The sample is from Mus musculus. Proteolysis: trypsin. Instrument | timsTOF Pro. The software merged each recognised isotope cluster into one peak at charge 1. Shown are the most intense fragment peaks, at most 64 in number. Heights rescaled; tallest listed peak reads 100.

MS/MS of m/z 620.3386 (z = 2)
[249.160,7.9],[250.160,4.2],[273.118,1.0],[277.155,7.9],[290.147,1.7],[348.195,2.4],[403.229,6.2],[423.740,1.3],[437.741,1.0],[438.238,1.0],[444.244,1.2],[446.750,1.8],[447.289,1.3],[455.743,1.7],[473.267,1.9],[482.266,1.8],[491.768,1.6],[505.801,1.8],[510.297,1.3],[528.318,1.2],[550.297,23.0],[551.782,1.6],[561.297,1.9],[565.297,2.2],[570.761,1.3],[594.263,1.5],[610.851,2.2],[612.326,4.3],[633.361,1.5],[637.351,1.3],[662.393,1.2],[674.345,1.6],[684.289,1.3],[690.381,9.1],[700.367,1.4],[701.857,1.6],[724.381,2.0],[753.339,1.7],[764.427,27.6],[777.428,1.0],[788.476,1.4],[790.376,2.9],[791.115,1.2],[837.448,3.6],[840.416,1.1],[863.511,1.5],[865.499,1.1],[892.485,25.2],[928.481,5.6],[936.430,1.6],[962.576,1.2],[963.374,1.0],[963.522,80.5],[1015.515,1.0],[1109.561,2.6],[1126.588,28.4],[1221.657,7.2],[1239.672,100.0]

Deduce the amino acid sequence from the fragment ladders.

Precursor at m/z 620.3386 and 2+, hence neutral mass 1238.663 Da.

Reading the y ions from the C-terminus, with water plus a proton (19.018) as the start:
y2 290.147: +271.129 = possibly D + R (order not shown)
y3 403.229: +113.082 = L/I
y4 550.297: +147.068 = F
y(n) 764.427: +214.130 = possibly L/I + T (order not shown)
y(n) 892.485: +128.058 = Q
y(n) 963.522: +71.037 = A
y(n) 1126.588: +163.066 = Y
Step from the last y ion to MH+: 113.08 = L/I

The b ions, taken from the N-terminus, build up from a proton (1.007):
b2 277.155: +276.148 = possibly L/I + Y (order not shown)
b3 348.195: +71.040 = A
b5 690.381: +342.186 = possibly R + W (order not shown)
b6 837.448: +147.067 = F
Gap from the last b ion to MH+ - H2O: 384.21 = unidentified residues

These steps get as far as LYAQ{214.130}FL{271.129}, leaving the gaps open. Each L may be isoleucine.

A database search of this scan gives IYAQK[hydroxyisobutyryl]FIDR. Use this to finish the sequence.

214.130 = K[hydroxyisobutyryl] (calculated 214.132)
271.129 = DR (calculated 271.128)
The peptide's calculated mass is 1238.666 Da.

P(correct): 90%
Assigned peaks:
- y2, 290.147
- y3, 403.229
- y4, 550.297
- y5, 764.427
- y6, 892.485
- y6²⁺, 446.750
- y7, 963.522
- y7²⁺, 482.266
- y8, 1126.588
- b2, 277.155
- b3, 348.195
- b5, 690.381
- b6, 837.448
- y2-NH3, 273.118
- y6-H2O²⁺, 437.741
- y6-NH3²⁺, 438.238
- y7-H2O²⁺, 473.267
- y8-NH3, 1109.561
- a2, 249.160
- precursor, 1239.672